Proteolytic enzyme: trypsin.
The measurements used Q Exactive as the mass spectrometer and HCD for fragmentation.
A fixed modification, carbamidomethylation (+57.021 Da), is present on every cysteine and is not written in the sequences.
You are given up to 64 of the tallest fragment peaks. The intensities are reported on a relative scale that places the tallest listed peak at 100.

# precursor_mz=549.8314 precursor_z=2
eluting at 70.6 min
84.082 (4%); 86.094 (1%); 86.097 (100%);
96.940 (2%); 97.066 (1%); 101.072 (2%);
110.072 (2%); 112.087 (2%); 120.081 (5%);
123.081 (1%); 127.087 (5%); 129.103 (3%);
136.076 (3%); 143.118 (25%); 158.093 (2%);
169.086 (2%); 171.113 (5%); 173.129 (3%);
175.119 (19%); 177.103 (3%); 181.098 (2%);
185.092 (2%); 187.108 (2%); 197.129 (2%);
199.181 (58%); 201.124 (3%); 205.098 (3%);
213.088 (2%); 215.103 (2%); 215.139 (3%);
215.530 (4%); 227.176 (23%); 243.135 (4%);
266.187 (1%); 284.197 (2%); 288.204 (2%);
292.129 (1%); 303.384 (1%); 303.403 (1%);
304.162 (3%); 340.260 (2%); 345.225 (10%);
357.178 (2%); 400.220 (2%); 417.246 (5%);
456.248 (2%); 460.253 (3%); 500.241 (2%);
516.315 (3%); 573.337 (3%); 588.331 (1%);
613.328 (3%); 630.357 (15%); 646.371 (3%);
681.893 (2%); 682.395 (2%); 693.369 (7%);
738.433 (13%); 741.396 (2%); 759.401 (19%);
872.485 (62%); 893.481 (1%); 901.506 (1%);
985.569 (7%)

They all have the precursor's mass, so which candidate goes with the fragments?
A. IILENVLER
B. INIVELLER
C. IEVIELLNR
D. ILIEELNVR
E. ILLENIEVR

Option A, IILENVLER.

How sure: very high, 99%
Ions assigned:
86.097	immonium L/I
872.485	y(7)
199.181	a(2)
227.176	b(2)
175.119	y(1)
759.401	y(6)
630.357	y(5)
985.569	y(8)
417.246	y(3)
243.135	int LE
613.328	y(5)-NH3
516.315	y(4)
215.139	int LE-CO
304.162	y(2)
400.220	y(3)-NH3
158.093	y(1)-NH3
357.178	int LEN
741.396	y(6)-H2O
112.087	immonium R-NH3
456.248	int LENV
340.260	b(3)